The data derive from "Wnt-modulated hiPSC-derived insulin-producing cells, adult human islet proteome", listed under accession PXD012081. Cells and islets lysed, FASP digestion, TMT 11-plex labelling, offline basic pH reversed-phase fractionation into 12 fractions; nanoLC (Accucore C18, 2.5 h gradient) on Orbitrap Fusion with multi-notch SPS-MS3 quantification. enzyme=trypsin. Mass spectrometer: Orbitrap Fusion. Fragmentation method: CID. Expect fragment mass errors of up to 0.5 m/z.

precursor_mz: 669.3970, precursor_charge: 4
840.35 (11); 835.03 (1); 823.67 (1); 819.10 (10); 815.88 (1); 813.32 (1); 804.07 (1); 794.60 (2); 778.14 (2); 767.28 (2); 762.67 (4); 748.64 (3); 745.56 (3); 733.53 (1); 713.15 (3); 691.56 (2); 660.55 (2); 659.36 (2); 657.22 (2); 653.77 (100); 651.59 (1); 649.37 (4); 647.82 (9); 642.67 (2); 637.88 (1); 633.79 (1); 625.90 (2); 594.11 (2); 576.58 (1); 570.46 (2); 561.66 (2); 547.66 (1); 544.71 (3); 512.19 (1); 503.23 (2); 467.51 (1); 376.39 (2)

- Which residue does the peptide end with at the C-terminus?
  K (lysine).

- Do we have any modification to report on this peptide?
  Yes, the peptide has a TMT 6/10/11-plex tag on the N-terminus, oxidation on M14, a TMT 6/10/11-plex tag on K18 and a TMT 6/10/11-plex tag on K19.

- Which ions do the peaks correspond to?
  y8++ 691.56, b11++ 647.82, b12++ +M 713.15, b13++ +V 762.67

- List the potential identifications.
  (+229.16)-LNRLPAAGVGDMVM(+15.99)ATVK(+229.16)K(+229.16)
Confidence in the match: 0.95

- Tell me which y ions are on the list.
  y8.